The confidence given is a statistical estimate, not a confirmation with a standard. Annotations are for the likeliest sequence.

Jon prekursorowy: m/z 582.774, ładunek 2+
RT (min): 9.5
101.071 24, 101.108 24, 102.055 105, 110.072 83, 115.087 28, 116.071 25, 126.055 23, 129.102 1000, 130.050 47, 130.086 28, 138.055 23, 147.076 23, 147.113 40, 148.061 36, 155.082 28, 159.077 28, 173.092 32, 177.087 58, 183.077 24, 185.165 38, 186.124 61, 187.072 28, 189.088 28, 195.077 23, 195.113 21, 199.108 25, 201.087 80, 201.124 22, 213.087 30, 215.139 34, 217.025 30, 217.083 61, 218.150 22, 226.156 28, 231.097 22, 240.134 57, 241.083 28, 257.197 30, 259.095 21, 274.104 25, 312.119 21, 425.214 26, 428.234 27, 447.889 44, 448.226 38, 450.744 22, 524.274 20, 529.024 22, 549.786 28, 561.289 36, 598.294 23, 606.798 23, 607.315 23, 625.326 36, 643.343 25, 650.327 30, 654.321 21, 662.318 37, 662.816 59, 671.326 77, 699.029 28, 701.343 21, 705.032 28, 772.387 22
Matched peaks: none made
Interpretation: unidentified
Precursor neutral mass: 1163.533 Da

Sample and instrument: Sample origin: Siniperca chuatsi. Fish homogenised in 0.01 M HCl, ethanol precipitation of protein, desalting, lyophilisation, Oasis HLB and MCX cleanup; Easy-nLC 1200 C18 90 min gradient, Q Exactive HF-X positive mode, m/z 350-1500, data-dependent top-20 MS/MS. The sample: material: fermented fish (Chouguiyu); treatment: spontaneous fermentation; time: 8 days fermentation; extract: peptide extract (0.01 M HCl, ethanol deproteinised). Protease treatment was omitted before the peptides were measured. Fragmentation: HCD.